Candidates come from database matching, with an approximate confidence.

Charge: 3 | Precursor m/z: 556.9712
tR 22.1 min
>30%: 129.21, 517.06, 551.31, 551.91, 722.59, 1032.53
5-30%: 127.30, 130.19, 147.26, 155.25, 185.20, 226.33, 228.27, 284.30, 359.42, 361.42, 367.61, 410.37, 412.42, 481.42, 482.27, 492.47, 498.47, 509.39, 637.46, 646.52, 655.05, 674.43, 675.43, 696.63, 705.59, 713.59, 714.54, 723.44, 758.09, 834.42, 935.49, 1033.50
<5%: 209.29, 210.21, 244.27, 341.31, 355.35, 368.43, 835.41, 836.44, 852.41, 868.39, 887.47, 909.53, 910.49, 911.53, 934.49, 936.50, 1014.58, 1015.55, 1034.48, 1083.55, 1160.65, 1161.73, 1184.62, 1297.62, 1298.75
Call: [Acetyl]-KAPAVKPTC[Carbamidomethyl]PTDTLK
How sure: tentative
Observed mass: 1667.892 Da
Peak labels:
129.21 → y1-H2O
147.26 → y1
361.42 → y3
367.61 → b7^2
410.37 → b4
481.42 → a5
498.47 → b9^2
509.39 → b5
517.06 → y9^2
551.31 → p-H2O^3
637.46 → b6
655.05 → b12^2
674.43 → y6
675.43 → y6 M+1
696.63 → b13-H2O^2
714.54 → y13^2
834.42 → y7
935.49 → y8
936.50 → y8 M+1
1014.58 → y9-H2O
1032.53 → y9
1033.50 → y9 M+1
1160.65 → y10
1161.73 → y10 M+1

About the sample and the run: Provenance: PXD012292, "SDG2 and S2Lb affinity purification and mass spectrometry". Sample from Arabidopsis thaliana. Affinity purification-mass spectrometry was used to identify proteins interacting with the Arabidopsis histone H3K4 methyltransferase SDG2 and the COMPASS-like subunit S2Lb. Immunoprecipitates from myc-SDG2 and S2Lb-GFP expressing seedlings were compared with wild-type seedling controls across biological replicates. Conditions of this sample: material: seedlings; time: 10 days old. The protease here was trypsin. Instrument: Orbitrap Fusion. Fragment masses are of low resolution, good to about 0.5 m/z.